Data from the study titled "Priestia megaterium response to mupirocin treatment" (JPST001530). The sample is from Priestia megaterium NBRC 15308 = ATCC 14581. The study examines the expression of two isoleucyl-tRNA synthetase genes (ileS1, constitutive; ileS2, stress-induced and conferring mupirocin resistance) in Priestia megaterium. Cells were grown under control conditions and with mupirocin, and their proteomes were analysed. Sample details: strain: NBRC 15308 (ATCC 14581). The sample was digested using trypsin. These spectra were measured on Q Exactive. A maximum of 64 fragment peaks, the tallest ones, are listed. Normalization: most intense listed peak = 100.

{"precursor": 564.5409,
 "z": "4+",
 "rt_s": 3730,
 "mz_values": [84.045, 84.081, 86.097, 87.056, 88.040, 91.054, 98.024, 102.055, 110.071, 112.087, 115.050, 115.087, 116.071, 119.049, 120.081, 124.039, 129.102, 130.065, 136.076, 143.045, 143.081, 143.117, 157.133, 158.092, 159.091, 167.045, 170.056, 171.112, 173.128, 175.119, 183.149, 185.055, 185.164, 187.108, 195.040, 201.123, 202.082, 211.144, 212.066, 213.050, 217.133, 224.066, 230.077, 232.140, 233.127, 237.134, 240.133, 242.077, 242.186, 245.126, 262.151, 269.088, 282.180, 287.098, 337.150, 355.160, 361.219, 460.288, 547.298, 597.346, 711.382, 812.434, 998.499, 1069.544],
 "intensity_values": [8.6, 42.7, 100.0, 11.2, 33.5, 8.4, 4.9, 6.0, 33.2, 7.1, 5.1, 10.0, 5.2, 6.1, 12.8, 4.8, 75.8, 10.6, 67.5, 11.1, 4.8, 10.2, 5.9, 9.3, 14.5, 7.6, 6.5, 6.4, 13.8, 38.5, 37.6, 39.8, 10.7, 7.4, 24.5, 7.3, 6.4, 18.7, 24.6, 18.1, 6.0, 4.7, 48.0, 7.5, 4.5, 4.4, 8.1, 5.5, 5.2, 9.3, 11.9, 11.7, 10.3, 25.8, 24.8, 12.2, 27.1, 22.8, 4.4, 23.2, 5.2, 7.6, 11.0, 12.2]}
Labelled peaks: 175.119 = y1 +R, 262.151 = y2 +S, 361.219 = y3 +V, 460.288 = y4 +V, 597.346 = y5 +H, 711.382 = y6 +N, 812.434 = y7 +T, 998.499 = y9 +AD, 1069.544 = y10 +A, 230.077 = b2 +DN, 287.098 = b3 +G, 158.092 = y1-NH3, 245.126 = y2-NH3, 212.066 = b2-H2O, 213.050 = b2-NH3, 269.088 = b3-H2O, 88.040 = a1, 202.082 = a2, 115.087 = internal-AA-CO, 143.081 = internal-AA, 143.117 = internal-GL-CO, 171.112 = internal-GL, 183.149 = internal-PL-CO, 187.108 = internal-VS, 211.144 = internal-PL, 237.134 = internal-HV, 242.186 = internal-LK, 282.180 = internal-PLA, 84.081 = imm. K-NH3, 86.097 = imm. L/I, 87.056 = imm. N, 110.071 = imm. H, 112.087 = imm. R-NH3, 136.076 = imm. Y
Suggested sequence: DNGLGDLKYPLAADTNHVVSR
ID confidence: secure
Modified residues: none
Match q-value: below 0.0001
Species: Priestia megaterium
Observed mass: 2254.134 Da